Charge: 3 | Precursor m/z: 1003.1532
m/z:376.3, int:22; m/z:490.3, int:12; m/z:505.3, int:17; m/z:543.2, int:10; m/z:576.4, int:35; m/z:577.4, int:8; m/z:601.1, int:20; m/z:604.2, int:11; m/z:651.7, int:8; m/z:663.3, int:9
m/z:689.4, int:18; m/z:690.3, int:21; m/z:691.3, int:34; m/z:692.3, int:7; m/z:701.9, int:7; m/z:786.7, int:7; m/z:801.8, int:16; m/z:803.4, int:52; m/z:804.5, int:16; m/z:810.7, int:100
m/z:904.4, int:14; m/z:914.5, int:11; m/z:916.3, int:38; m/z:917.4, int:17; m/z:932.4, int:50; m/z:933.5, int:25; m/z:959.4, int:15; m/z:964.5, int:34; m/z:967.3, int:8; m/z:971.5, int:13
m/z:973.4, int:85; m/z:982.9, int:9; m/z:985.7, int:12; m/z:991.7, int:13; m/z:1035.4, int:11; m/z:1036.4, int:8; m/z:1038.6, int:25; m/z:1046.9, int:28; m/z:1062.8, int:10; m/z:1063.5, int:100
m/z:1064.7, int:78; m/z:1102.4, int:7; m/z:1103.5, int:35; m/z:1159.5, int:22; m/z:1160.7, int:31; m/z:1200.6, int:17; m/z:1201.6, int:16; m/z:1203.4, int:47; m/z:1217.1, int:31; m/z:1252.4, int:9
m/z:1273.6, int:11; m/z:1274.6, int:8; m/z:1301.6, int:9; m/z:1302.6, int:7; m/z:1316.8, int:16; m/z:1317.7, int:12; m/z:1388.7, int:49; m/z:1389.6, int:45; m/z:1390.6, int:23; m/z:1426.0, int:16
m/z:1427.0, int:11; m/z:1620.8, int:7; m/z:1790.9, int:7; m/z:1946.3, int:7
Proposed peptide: (+229.16)-MENSPQFPIDGC(+57.02)TTHMENLAEK(+229.16) (99%)
Modified residues: a TMT 6/10/11-plex tag on the N-terminus, carbamidomethylation on C12 and a TMT 6/10/11-plex tag on K22
Theoretical neutral mass: 3006.4291 Da
Explained intensity: 63%
Protein: Metal transporter CNNM4 (CNNM4, Q6P4Q7)
Position in protein: 725-746
Taxon: Homo sapiens
Observed mass: 3006.438 Da
Order not shown by the fragments: M1-E2, P5-Q6, F7-I9, G11-C12, H15-M16, E17-N18
Marked peaks:
m/z:376.3, int:22, id:y1; m/z:490.3, int:12, id:b2; m/z:505.3, int:17, id:y2; m/z:543.2, int:10, id:unknown; m/z:576.4, int:35, id:y3; m/z:577.4, int:8, id:y3 isotope; m/z:601.1, int:20, id:y8^2+; m/z:604.2, int:11, id:b3; m/z:651.7, int:8, id:y9^2+; m/z:663.3, int:9, id:a4
m/z:689.4, int:18, id:y4; m/z:690.3, int:21, id:unknown; m/z:691.3, int:34, id:b4; m/z:692.3, int:7, id:b4 isotope; m/z:701.9, int:7, id:y10^2+; m/z:786.7, int:7, id:unknown; m/z:801.8, int:16, id:unknown; m/z:803.4, int:52, id:b12^2+ or y5; m/z:804.5, int:16, id:unknown; m/z:810.7, int:100, id:y12^2+
m/z:904.4, int:14, id:b14^2+; m/z:914.5, int:11, id:y6-H2O; m/z:916.3, int:38, id:unknown; m/z:917.4, int:17, id:unknown; m/z:932.4, int:50, id:y6; m/z:933.5, int:25, id:y6 isotope; m/z:959.4, int:15, id:unknown; m/z:964.5, int:34, id:unknown; m/z:967.3, int:8, id:unknown; m/z:971.5, int:13, id:unknown
m/z:973.4, int:85, id:y15^2+ or b15^2+; m/z:982.9, int:9, id:unknown; m/z:985.7, int:12, id:unknown; m/z:991.7, int:13, id:unknown; m/z:1035.4, int:11, id:a7; m/z:1036.4, int:8, id:unknown; m/z:1038.6, int:25, id:b16^2+; m/z:1046.9, int:28, id:y16^2+; m/z:1062.8, int:10, id:unknown; m/z:1063.5, int:100, id:y7 or b7
m/z:1064.7, int:78, id:unknown; m/z:1102.4, int:7, id:unknown; m/z:1103.5, int:35, id:unknown; m/z:1159.5, int:22, id:y18^2+; m/z:1160.7, int:31, id:unknown; m/z:1200.6, int:17, id:y8; m/z:1201.6, int:16, id:y8 isotope; m/z:1203.4, int:47, id:unknown; m/z:1217.1, int:31, id:unknown; m/z:1252.4, int:9, id:b20^2+
m/z:1273.6, int:11, id:b9; m/z:1274.6, int:8, id:b9 isotope; m/z:1301.6, int:9, id:y9; m/z:1302.6, int:7, id:y9 isotope; m/z:1316.8, int:16, id:b21^2+; m/z:1317.7, int:12, id:unknown; m/z:1388.7, int:49, id:b10; m/z:1389.6, int:45, id:b10 isotope; m/z:1390.6, int:23, id:unknown; m/z:1426.0, int:16, id:unknown
m/z:1427.0, int:11, id:unknown; m/z:1620.8, int:7, id:unknown; m/z:1790.9, int:7, id:b14-NH3; m/z:1946.3, int:7, id:unknown

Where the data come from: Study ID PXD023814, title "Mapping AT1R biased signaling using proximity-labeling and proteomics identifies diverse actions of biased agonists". The sample was sourced from Homo sapiens. Recorded for this sample: material: cells (streptavidin-enriched proximity-labeled proteins); genotype: doxycycline-inducible AT1R-APEX overexpression; extract: biotin-streptavidin enrichment; method: TMT multiplexed labeling, Orbitrap. Cleavage enzyme: trypsin. MS/MS fragmentation: CID. Fragment masses are of low resolution, good to about 0.5 m/z.